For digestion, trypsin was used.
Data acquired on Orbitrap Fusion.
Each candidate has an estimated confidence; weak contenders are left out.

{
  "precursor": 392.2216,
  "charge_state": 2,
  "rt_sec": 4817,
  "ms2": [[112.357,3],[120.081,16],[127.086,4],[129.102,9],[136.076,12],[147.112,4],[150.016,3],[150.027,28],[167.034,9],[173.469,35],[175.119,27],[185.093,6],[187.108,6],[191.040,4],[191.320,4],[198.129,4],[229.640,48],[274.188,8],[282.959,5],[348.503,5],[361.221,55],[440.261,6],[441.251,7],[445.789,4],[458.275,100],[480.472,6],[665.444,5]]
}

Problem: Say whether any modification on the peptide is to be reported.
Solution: Yes. To be listed: cyclisation to pyroglutamate on the N-terminus.

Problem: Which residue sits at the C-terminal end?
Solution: R (arginine).

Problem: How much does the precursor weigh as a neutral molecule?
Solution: Mass (neutral) 782.429 Da, computed as (m/z − 1.00728) × 2.

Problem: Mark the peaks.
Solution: 175.119 is y1+ +R, 274.188 is y2+ +V, 361.221 is y3+ +S, 458.275 is y4+ +P, 229.640 is y4++, 440.261 is y4-H2O+, 441.251 is y4-NH3+, 185.093 is a2+, 187.108 is SV internal

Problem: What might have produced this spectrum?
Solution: [-17.0265]-QTLPSVR [secure]

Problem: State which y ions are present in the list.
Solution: y1, y2, y3 and y4.

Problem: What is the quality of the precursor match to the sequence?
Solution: The error is 0.0 ppm relative to the theoretical m/z of 392.2216.

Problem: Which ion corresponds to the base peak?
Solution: Ion y4+ is the peak at m/z 458.275: the last 4 residues (PSVR), charge 1+.